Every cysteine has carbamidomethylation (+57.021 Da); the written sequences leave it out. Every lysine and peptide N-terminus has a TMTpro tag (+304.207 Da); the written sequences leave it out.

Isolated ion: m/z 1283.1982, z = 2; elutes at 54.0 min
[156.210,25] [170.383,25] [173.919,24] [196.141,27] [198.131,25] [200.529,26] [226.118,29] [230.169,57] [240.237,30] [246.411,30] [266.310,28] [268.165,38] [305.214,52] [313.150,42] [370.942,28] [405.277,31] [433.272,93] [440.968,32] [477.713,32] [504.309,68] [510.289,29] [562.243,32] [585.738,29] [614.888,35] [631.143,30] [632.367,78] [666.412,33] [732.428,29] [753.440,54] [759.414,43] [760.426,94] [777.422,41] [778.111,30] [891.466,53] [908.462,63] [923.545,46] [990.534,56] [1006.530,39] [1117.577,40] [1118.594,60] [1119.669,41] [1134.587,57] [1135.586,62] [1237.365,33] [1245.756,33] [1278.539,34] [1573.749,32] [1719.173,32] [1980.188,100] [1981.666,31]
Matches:
1) QAQQMVQP[Oxidation]QSPVAVSQSK (confidence 95%)
Chemical formula: C97[13C]14H187N27[15N]4O35S | Error: -2.3 ppm | Matched intensity: 41% | Backbone bonds with an ion: 11 of 17 | Source protein: Fibronectin (FN1, P02751) | Residues: 32-49 | Order not fixed by the main ion series: P8-S10, P11-V12, A13-V14, Q16-K18
Peak assignments:
  666.412 y3
  753.440 y4
  923.545 y6
  1119.669 y8
  433.272 b1
  504.309 b2
  632.367 b3
  760.426 b4
  891.466 b5
  990.534 b6
  1118.594 b7
  405.277 a1
  732.428 a4
  268.165 internal-PVA
  313.150 internal-QSP
  305.214 cleaved tag

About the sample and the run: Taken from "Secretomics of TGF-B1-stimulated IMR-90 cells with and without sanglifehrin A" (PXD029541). The specimen is from Homo sapiens. Experimental condition: strain: IMR-90; material: lung fibroblast culture supernatant (secretome); method: TMT multiplexed, Orbitrap Fusion Lumos; extract: tryptic peptides. Digestion was done with trypsin.